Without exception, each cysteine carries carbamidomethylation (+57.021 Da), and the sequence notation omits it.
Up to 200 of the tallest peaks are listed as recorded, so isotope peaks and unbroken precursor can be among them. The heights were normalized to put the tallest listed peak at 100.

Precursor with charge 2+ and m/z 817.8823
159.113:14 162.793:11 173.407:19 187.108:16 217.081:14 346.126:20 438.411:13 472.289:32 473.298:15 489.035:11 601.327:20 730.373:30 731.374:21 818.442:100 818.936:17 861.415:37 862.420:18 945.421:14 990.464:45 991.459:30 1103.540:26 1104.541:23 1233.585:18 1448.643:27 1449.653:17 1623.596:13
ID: SVSEELEMEEPSLR (prob. 0.99)
PTMs: none; Calculated monoisotopic mass: 1633.7505 Da; Precursor error: -0.3 ppm; Backbone bonds with an ion: 7 of 13; Taxon: Ferrimicrobium acidiphilum; Measured neutral mass: 1633.750 Da
Matched peaks:
| m/z | ion |
|---|---|
| 159.113 | a2 |
| 187.108 | b2 |
| 217.081 | internal-SE |
| 346.126 | internal-SEE |
| 472.289 | y4 |
| 601.327 | y5 |
| 730.373 | y6 |
| 731.374 | y6 13C |
| 861.415 | y7 |
| 862.420 | y7 13C |
| 990.464 | y8 |
| 1103.540 | y9 |
| 1104.541 | y9 13C |
| 1448.643 | y12 |
| 1449.653 | y12 13C |

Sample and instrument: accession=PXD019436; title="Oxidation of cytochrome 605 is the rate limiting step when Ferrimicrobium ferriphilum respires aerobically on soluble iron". Origin (species): Ferrimicrobium acidiphilum DSM 19497. Conditions of this sample: strain: DSM 19497; material: cells. The protease here was trypsin. MS/MS on Orbitrap Fusion, fragmentation by HCD.